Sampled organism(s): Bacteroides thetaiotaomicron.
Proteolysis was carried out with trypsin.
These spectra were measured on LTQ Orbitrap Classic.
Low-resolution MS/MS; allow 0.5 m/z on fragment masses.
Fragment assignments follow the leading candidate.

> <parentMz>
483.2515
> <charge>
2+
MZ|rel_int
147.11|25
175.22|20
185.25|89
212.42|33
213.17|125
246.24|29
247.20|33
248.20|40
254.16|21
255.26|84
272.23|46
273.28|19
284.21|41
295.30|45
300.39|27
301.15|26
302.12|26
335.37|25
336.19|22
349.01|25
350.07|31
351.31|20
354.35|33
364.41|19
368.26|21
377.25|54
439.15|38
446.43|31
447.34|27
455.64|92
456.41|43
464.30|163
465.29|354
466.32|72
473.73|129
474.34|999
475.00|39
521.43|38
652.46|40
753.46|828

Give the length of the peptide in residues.
9 residues in total.

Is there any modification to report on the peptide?
None to report.

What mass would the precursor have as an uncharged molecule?
964.488 Da, from (m/z − 1.00728) × 2.

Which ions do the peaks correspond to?
  147.11 y1 +K
  521.43 y5
  652.46 y6 +M
  753.46 y7 +T
  377.25 y7++
  213.17 b2 +LV
  185.25 a2
  474.34 parent-H2O++

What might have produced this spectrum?
1. LVTMDTSAK	90%

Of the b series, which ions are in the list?
b2.

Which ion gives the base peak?
The annotation at m/z 474.34 is parent-H2O++, which stands for the whole peptide after loss of water.

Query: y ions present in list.
y1, y5, y6 and y7.